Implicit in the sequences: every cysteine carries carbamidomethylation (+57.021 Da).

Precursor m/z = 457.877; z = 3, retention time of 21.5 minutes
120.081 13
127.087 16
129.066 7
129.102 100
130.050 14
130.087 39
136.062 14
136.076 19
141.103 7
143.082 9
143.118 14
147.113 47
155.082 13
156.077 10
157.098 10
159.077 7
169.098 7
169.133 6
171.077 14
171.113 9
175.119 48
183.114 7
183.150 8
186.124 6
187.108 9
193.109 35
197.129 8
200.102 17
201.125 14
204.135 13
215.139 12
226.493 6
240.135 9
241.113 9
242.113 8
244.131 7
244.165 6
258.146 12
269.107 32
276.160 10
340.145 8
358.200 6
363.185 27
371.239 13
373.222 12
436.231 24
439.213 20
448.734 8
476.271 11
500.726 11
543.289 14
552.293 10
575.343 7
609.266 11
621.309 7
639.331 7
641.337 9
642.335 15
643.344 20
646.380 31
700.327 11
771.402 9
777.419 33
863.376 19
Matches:
  LEEHYAEHGMR - 80%
Neutral mass: 1370.609 Da
Fragment annotation: 175.119 -> y(1) | 363.185 -> y(3) | 700.327 -> y(6) | 863.376 -> y(7) | 500.726 -> y(8)²⁺ | 242.113 -> y(4)-NH3²⁺ | 215.139 -> a(2) | 136.076 -> immonium Y

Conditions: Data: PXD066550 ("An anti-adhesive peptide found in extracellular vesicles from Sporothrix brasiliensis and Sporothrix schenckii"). The sample originates from Sporothrix sp. Peptides were generated by digestion with trypsin. The peptide ions were fragmented by HCD; the mass spectrometer was Orbitrap Exploris 480.